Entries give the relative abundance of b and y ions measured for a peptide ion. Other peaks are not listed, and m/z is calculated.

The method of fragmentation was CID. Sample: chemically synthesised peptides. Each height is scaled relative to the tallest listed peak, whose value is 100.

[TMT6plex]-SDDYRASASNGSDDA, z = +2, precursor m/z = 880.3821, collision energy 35
317.202 / 2 "b1"
432.229 / 11 "b2"
525.726 / 2 "y11^2+"
547.256 / 55 "b3"
548.267 / 9 "b8^2+"
578.205 / 1 "y6"
648.805 / 5 "b10^2+"
665.237 / 2 "y7"
677.315 / 2 "b11^2+"
710.319 / 2 "b4"
720.831 / 4 "b12^2+"
722.285 / 2 "y14^2+"
778.345 / 54 "b13^2+"
823.306 / 1 "y9"
835.858 / 100 "b14^2+"
894.344 / 1 "y10"
937.458 / 1 "b6"
1050.445 / 1 "y11"
1095.527 / 2 "b8"
1213.508 / 46 "y12"
1296.602 / 1 "b10"
1328.535 / 6 "y13"
1443.562 / 1 "y14"

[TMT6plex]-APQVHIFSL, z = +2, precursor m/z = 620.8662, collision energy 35
301.207 / 3 "b1"
366.202 / 2 "y3"
381.727 / 100 "b5^2+"
398.260 / 1 "b2"
438.269 / 86 "b6^2+"
479.286 / 1 "y4"
511.803 / 68 "b7^2+"
526.319 / 10 "b3"
555.319 / 40 "b8^2+"
625.387 / 22 "b4"
715.414 / 1 "y6"
762.446 / 16 "b5"
875.530 / 8 "b6"
940.525 / 3 "y8"

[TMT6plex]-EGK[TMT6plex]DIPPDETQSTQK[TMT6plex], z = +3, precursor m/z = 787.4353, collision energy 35
359.213 / 2 "b1"
376.276 / 7 "y1"
387.250 / 1 "b3^2+"
444.763 / 100 "b4^2+"
501.305 / 43 "b5^2+"
504.334 / 6 "y2"
549.832 / 12 "b6^2+"
598.358 / 1 "b7^2+"
605.382 / 8 "y3"
631.825 / 2 "y9^2+"
655.871 / 44 "b8^2+"
680.351 / 76 "y10^2+"
692.414 / 16 "y4"
720.393 / 13 "b9^2+"
736.893 / 1 "y11^2+"
770.917 / 6 "b10^2+"
773.492 / 2 "b3"
820.473 / 7 "y5"
834.946 / 17 "b11^2+"
878.462 / 5 "b12^2+"
888.519 / 18 "b4"
921.520 / 7 "y6"
928.986 / 3 "b13^2+"
993.015 / 5 "b14^2+"
1001.603 / 34 "b5"
1050.563 / 23 "y7"
1165.590 / 1 "y8"
1262.643 / 6 "y9"
1310.736 / 1 "b8"
1359.695 / 18 "y10"
1472.779 / 13 "y11"

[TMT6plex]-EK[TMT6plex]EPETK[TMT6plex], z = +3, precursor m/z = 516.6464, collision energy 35
188.642 / 1 "y1^2+"
239.165 / 1 "y2^2+"
352.213 / 4 "y4^2+"
358.739 / 11 "b2^2+"
359.213 / 14 "b1"
376.276 / 21 "y1"
416.734 / 6 "y5^2+"
423.260 / 100 "b3^2+"
471.787 / 30 "b4^2+"
477.323 / 38 "y2"
536.308 / 23 "b5^2+"
586.832 / 8 "b6^2+"
595.363 / 34 "y6^2+"
606.366 / 7 "y3"
703.419 / 68 "y4"
716.471 / 3 "b2"
832.461 / 4 "y5"
845.513 / 7 "b3"
1071.609 / 2 "b5"

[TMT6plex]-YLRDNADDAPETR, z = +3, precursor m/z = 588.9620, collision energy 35
175.119 / 2 "y1"
276.167 / 30 "y2"
331.713 / 2 "b3^2+"
389.226 / 10 "b4^2+"
393.234 / 2 "b1"
437.699 / 3 "y8^2+"
446.248 / 2 "b5^2+"
481.766 / 2 "b6^2+"
502.262 / 7 "y4"
506.318 / 3 "b2"
539.280 / 31 "b7^2+"
552.234 / 1 "y10^2+"
573.299 / 45 "y5"
596.793 / 51 "b8^2+"
632.312 / 14 "b9^2+"
680.838 / 8 "b10^2+"
686.826 / 2 "y12^2+"
688.326 / 16 "y6"
745.360 / 100 "b11^2+"
777.446 / 2 "b4"
795.883 / 5 "b12^2+"
803.353 / 4 "y7"
874.390 / 3 "y8"
988.433 / 2 "y9"
1263.617 / 2 "b9"

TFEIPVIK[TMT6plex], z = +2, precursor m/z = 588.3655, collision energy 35
249.123 / 6 "b2"
343.244 / 6 "y4^2+"
376.276 / 23 "y1"
378.166 / 20 "b3"
399.786 / 4 "y5^2+"
464.307 / 3 "y6^2+"
489.360 / 13 "y2"
491.250 / 55 "b4"
537.842 / 1 "y7^2+"
685.481 / 100 "y4"
687.371 / 3 "b6"
798.565 / 4 "y5"
800.455 / 8 "b7"
927.608 / 3 "y6"

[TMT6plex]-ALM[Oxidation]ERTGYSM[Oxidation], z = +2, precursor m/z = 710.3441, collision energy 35
253.085 / 16 "y2"
301.207 / 37 "b1"
414.291 / 26 "b2"
416.149 / 5 "y3"
423.739 / 26 "b5^2+"
473.170 / 5 "y4"
474.263 / 11 "b6^2+"
502.773 / 5 "b7^2+"
561.327 / 21 "b3"
574.218 / 16 "y5"
584.305 / 32 "b8^2+"
627.821 / 100 "b9^2+"
690.369 / 53 "b4"
730.319 / 47 "y6"
846.471 / 11 "b5"
859.361 / 16 "y7"
1006.397 / 16 "y8"
1119.481 / 21 "y9"
1167.603 / 5 "b8"

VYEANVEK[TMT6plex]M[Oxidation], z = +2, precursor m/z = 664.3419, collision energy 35
263.139 / 12 "b2"
376.215 / 2 "y4^2+"
392.182 / 11 "b3"
433.236 / 3 "y5^2+"
463.219 / 11 "b4"
468.755 / 6 "y6^2+"
523.311 / 40 "y2"
533.276 / 27 "y7^2+"
577.262 / 14 "b5"
581.819 / 46 "b8^2+"
614.808 / 10 "y8^2+"
652.354 / 100 "y3"
676.330 / 25 "b6"
751.422 / 31 "y4"
805.373 / 12 "b7"
865.465 / 39 "y5"
936.502 / 29 "y6"
1065.545 / 8 "y7"
1162.631 / 10 "b8"